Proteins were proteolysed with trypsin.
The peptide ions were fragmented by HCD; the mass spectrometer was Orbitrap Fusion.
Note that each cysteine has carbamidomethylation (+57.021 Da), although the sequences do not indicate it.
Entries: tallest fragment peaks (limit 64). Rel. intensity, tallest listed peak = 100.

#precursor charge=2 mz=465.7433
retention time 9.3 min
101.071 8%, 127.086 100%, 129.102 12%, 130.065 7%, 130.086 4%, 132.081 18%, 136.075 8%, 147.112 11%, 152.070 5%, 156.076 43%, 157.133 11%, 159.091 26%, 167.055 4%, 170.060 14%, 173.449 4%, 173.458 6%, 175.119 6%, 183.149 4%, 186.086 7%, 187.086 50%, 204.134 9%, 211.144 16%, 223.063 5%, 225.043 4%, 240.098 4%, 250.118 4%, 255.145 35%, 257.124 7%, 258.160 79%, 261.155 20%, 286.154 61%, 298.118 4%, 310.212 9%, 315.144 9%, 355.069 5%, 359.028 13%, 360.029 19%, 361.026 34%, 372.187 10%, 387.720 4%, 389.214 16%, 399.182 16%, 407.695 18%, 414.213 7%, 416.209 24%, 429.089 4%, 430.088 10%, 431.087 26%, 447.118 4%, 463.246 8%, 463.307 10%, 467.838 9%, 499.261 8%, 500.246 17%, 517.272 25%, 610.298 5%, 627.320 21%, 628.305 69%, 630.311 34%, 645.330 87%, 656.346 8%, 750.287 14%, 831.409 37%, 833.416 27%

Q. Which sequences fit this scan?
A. VWQQQGGK
Estimated confidence: near certain, 99%

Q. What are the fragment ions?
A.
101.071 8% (imm Q), 127.086 100% (none), 129.102 12% (y1-H2O), 130.065 7% (none), 130.086 4% (y1-NH3), 132.081 18% (none), 136.075 8% (none), 147.112 11% (y1), 152.070 5% (none), 156.076 43% (none), 157.133 11% (none), 159.091 26% (imm W), 167.055 4% (none), 170.060 14% (none), 173.449 4% (none), 173.458 6% (none), 175.119 6% (none), 183.149 4% (none), 186.086 7% (QG internal), 187.086 50% (none), 204.134 9% (y2), 211.144 16% (none), 223.063 5% (none), 225.043 4% (none), 240.098 4% (none), 250.118 4% (none), 255.145 35% (none), 257.124 7% (QQ internal), 258.160 79% (a2), 261.155 20% (y3), 286.154 61% (b2), 298.118 4% (none), 310.212 9% (none), 315.144 9% (WQ internal), 355.069 5% (none), 359.028 13% (none), 360.029 19% (none), 361.026 34% (none), 372.187 10% (y4-NH3), 387.720 4% (none), 389.214 16% (y4), 399.182 16% (none), 407.695 18% (y7-NH3 2+), 414.213 7% (b3), 416.209 24% (y7 2+), 429.089 4% (none), 430.088 10% (none), 431.087 26% (none), 447.118 4% (none), 463.246 8% (none), 463.307 10% (none), 467.838 9% (none), 499.261 8% (none), 500.246 17% (y5-NH3), 517.272 25% (y5), 610.298 5% (none), 627.320 21% (none), 628.305 69% (y6-NH3), 630.311 34% (none), 645.330 87% (y6), 656.346 8% (none), 750.287 14% (none), 831.409 37% (y7), 833.416 27% (none)

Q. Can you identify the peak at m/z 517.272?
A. At m/z 517.272: y5, corresponding to the last 5 residues (QQGGK), charge 1+.

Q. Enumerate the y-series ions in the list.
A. y1, y2, y3, y4, y5, y6 and y7.

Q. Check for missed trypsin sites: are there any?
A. It has none.